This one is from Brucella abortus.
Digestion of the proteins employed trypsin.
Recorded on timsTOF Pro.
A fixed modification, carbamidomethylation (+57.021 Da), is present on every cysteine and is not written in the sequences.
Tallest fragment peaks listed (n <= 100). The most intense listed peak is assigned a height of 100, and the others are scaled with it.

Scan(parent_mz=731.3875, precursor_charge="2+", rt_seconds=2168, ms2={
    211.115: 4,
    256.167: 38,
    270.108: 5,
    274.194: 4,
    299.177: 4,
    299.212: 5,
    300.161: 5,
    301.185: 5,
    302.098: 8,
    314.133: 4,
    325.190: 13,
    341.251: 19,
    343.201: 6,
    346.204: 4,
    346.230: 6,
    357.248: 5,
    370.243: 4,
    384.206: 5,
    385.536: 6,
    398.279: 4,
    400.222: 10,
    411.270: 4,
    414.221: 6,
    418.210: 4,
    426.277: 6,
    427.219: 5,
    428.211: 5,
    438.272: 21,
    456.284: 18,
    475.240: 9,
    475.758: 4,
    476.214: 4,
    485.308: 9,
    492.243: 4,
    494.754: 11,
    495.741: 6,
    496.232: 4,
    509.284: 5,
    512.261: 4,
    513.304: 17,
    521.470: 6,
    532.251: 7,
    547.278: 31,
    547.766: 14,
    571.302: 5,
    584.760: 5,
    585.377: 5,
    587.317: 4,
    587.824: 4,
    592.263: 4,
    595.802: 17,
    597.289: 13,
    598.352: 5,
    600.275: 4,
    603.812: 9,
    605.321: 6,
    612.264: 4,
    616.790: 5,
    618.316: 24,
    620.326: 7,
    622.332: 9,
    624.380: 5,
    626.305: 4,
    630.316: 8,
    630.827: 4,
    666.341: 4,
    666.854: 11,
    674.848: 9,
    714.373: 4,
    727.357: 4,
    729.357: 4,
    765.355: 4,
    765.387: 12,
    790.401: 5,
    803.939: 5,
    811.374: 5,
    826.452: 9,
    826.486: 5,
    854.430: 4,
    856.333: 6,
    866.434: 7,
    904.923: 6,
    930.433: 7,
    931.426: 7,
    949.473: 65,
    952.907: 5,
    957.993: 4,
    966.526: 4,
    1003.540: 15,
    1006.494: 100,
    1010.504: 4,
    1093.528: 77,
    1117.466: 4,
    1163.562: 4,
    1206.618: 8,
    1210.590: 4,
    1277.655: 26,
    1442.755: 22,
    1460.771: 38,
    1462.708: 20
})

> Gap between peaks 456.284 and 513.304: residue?
Gap of 57.020 observed, consistent with residue mass 57.021 for glycine (G).

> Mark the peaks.
y5 (547.28), y6 +A (618.32), y7 +F (765.39), y9 +PS (949.47), y9²⁺ (475.24), y10 +G (1006.49), y11 +S (1093.53), y12 +L (1206.62), y12²⁺ (603.81), y13 +A (1277.66), y14²⁺ +A (674.85), b3 +IAA (256.17), b5 +LS (456.28), b6 +G (513.30), y10-H2O²⁺ (494.75), y13-H2O²⁺ (630.32), y13-NH3²⁺ (630.83), y14-NH3²⁺ (666.34), b5-H2O (438.27), b9-H2O (826.45), a6 (485.31)

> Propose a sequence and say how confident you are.
IAALSGPSFASDVAR (prob. 99%)